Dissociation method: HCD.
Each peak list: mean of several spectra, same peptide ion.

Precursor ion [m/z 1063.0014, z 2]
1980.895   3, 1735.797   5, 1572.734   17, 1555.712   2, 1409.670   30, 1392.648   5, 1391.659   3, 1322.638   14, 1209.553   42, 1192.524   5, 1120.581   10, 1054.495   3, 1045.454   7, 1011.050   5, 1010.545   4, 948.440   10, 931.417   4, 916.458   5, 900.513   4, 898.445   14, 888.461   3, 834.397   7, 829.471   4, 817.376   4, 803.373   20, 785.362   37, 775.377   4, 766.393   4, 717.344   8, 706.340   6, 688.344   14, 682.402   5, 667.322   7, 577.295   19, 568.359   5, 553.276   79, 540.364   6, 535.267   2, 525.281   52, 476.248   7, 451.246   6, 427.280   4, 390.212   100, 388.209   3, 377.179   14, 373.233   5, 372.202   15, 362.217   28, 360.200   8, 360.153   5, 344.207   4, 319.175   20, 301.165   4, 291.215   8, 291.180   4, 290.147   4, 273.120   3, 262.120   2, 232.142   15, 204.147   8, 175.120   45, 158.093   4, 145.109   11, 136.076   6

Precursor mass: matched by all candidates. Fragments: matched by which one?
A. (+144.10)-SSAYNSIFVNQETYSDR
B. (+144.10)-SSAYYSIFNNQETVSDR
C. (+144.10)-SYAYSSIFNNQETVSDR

B
Matched ions (b and y): 10 for A, 19 for B and 14 for C.

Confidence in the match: 99%
Fragment matches: {"136.076": "imm. Y", "145.109": "intact tag", "158.093": "y1-NH3", "175.120": "y1", "204.147": "a1", "232.142": "b1", "262.120": "int(FN)", "273.120": "y2-NH3", "290.147": "y2", "291.180": "a2", "301.165": "b2-H2O", "319.175": "b2", "360.153": "y3-NH3", "362.217": "a3", "372.202": "b3-H2O", "377.179": "y3", "390.212": "b3", "476.248": "y4", "525.281": "a4", "535.267": "b4-H2O", "553.276": "b4", "577.295": "y5", "706.340": "y6", "775.377": "a6", "785.362": "b6-H2O", "803.373": "b6", "817.376": "y7-NH3", "834.397": "y7", "888.461": "a7", "898.445": "b7-H2O", "916.458": "b7", "931.417": "y8-NH3", "948.440": "y8", "1045.454": "y9-NH3", "1054.495": "parent-NH3^2+", "1192.524": "y10-NH3", "1209.553": "y10", "1322.638": "y11", "1391.659": "y12-H2O", "1392.648": "y12-NH3", "1409.670": "y12", "1555.712": "y13-NH3", "1572.734": "y13", "1735.797": "y14"}